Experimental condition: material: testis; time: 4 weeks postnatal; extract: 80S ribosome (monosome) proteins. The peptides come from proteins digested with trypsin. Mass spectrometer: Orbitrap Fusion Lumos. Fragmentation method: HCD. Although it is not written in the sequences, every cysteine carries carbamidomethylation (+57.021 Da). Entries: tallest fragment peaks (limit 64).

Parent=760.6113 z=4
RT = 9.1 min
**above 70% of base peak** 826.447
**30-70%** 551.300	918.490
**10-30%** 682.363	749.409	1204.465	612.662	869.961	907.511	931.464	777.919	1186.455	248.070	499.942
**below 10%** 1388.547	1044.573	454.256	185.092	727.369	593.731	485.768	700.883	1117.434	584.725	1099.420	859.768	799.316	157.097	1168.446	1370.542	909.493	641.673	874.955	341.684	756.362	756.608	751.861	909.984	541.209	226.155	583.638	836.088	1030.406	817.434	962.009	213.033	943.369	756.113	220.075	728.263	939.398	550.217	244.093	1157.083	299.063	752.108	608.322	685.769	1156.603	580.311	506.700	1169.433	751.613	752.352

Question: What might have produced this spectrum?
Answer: SCSQAGHAGSSSSPSPGPPMKHPKPSVHSR
Assignment confidence: 0.99
Alternative assignments: none in contention

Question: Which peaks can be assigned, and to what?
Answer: y6 (682.363); y6 2+ (341.684); y8 +PK (907.511); y8 2+ (454.256); y9 +H (1044.573); y12 2+ +PMK (700.883); y13 2+ +P (749.409); y13 3+ (499.942); y14 2+ +G (777.919); y15 2+ +P (826.447); y15 3+ (551.300); y16 2+ +S (869.961); y16 3+ (580.311); y17 2+ +P (918.490); y17 3+ (612.662); y18 2+ +S (962.009); y18 3+ (641.673); y25 3+ (836.088); y26 3+ +A (859.768); y28 3+ +SQ (931.464); b2 +SC (248.070); b8 (799.316); b10 +GS (943.369); b11 +S (1030.406); b12 +S (1117.434); b13 +S (1204.465); b15 +PS (1388.547); y15-H2O 2+ (817.434); y17-NH3 2+ (909.984); b11-H2O 2+ (506.700); b12-H2O (1099.420); b12-H2O 2+ (550.217); b13-H2O (1186.455); b13-H2O 2+ (593.731); b15-H2O (1370.542); b15-H2O 2+ (685.769); a2 (220.075); prec-H2O 4+ (756.113); prec-NH3 4+ (756.362); internal SP-CO (157.097); internal SP (185.092); internal PK (226.155); internal PGPPMK (608.322); prec-NH3 4+ iso1 (756.608)

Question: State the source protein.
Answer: Nuclear transition protein 2 (Tnp2, P11378), residues 40 to 69.

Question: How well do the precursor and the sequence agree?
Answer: The theoretical value, m/z 760.6123, yields a relative error of -1.3 ppm.